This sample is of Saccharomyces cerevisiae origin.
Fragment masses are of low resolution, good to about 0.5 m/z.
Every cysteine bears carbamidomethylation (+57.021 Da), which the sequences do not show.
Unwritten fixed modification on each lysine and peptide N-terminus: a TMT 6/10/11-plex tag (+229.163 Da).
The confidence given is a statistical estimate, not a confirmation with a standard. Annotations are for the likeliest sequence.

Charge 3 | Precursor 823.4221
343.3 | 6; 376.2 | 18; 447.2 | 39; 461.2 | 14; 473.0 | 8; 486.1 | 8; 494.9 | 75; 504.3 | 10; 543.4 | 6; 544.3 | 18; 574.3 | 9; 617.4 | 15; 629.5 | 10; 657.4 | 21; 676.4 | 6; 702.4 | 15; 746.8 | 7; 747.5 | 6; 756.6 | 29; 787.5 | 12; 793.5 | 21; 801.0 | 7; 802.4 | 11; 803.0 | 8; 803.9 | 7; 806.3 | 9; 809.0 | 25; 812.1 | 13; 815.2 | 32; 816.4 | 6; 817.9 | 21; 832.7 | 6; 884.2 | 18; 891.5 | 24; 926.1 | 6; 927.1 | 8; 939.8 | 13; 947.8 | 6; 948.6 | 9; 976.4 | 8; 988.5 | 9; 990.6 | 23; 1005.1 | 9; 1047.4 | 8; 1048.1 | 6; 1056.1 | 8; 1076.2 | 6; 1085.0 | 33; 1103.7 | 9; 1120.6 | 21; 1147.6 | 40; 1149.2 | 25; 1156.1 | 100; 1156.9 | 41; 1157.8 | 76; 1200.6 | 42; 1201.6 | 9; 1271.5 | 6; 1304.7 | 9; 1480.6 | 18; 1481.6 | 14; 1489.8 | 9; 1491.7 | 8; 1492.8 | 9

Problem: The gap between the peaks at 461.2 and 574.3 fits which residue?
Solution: A gap of 113.1 fits leucine or isoleucine (L/I), residue mass 113.1.

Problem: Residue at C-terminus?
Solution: Lysine, written K.

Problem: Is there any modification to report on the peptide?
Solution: No modifications to list.

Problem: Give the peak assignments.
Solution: y1 = 376.2, b2 = 461.2, y6²⁺ = 494.9, y2 = 504.3, b3 = 574.3, y3 = 617.4, b4 = 702.4, y10²⁺ = 746.8, y4-NH3 = 756.6, y12²⁺ = 884.2, y13²⁺ = 947.8, b6 = 976.4, y6 = 988.5, b15²⁺ = 1047.4, y15²⁺ = 1085.0, y7 = 1103.7, b10 = 1480.6, b10+i = 1481.6, y10 = 1492.8

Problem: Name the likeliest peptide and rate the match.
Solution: ACLQNCFQNDTNRLQK, probability 99%

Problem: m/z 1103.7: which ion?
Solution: The ion y7 accounts for m/z 1103.7: the last 7 residues (DTNRLQK), charge 1+.

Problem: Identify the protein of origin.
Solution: Exocyst complex component SEC5 (SEC5, P89102), residues 932 to 947.

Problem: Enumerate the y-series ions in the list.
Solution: y1, y2, y3, y6, y7, y10, y12, y13 and y15.